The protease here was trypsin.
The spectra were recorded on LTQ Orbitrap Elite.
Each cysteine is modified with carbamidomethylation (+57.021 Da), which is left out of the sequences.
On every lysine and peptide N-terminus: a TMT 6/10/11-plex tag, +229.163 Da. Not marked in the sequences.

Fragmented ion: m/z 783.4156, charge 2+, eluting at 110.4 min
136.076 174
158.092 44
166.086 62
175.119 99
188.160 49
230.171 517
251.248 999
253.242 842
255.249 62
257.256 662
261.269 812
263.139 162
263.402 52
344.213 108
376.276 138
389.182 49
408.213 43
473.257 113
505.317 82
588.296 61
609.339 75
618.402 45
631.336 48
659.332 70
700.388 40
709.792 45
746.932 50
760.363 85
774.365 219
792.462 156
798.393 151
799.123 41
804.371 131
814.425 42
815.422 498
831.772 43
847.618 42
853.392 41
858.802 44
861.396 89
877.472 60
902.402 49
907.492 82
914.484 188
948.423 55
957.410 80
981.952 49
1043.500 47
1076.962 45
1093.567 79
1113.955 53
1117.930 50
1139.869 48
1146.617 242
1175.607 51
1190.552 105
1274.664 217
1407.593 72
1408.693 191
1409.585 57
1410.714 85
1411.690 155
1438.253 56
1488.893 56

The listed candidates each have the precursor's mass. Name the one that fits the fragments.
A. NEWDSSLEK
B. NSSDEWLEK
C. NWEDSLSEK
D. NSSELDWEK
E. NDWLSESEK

It is A, NEWDSSLEK. Per candidate, the matched b and y ions number 13 for A, 6 for B, 9 for C, 4 for D and 4 for E.

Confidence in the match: very strong
Fragment assignments:
230.171 → cleaved tag
344.213 → b1
376.276 → y1
473.257 → b2
505.317 → y2
618.402 → y3
631.336 → a3
659.332 → b3
774.365 → b4
792.462 → y5
861.396 → b5
907.492 → y6
948.423 → b6
1043.500 → b7-H2O
1093.567 → y7
1190.552 → b8